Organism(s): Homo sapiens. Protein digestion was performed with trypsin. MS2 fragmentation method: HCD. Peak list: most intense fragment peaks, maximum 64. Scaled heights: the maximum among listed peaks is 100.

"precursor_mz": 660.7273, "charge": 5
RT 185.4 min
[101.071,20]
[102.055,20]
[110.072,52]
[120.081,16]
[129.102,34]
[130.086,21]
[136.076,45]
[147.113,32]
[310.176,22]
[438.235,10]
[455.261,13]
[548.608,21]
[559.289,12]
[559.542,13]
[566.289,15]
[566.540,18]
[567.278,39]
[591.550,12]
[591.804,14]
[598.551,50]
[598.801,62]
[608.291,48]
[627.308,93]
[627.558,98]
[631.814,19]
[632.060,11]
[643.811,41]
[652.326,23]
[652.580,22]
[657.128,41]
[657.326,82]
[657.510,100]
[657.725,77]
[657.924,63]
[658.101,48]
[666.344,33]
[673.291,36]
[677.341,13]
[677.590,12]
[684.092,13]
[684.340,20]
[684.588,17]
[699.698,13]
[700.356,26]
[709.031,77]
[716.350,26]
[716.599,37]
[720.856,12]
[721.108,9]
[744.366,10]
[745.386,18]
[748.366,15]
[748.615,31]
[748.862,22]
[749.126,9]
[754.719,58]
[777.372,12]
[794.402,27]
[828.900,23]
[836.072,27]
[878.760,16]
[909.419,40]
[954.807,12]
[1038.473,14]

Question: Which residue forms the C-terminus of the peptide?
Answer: Lysine (K)

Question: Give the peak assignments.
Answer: y(1) +K 147.113, y(2) +Y 310.176, y(3) +Q 438.235, y(4) +E 567.278, y(5) +V 666.344, y(6) +Q 794.402, y(8) +ED 1038.473, y(13)(3+) 548.608, b(5) 673.291, b(10)(2+) 608.291, b(11)(2+) +A 643.811, b(12)(2+) +L 700.356, b(14)(2+) +QE 828.900, b(18)(3+) 709.031, b(19)(3+) +H 754.719, b(21)(3+) +ED 836.072, b(22)(3+) +Q 878.760, y(1)-18 129.102, y(1)-17 130.086, y(6)-17 777.372, parent-18(5+) 657.128, parent-17(5+) 657.326, imm Q 101.071, imm E 102.055, imm H 110.072, imm F 120.081, imm Y 136.076

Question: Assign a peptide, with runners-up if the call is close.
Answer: [Gln->pyro-Glu]-QREFESRLADALQELRAQHEDQVEQYK (confident, 99%)

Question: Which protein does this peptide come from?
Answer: Prelamin-A/C (LMNA, P02545), residues 234 to 260.

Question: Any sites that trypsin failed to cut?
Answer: Yes: after R2, R7 and R16 (3 in all).

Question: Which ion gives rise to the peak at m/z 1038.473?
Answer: Assignment for m/z 1038.473: y(8), i.e. the last 8 residues (EDQVEQYK), charge 1+.

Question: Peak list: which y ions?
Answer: y1, y2, y3, y4, y5, y6, y8 and y13.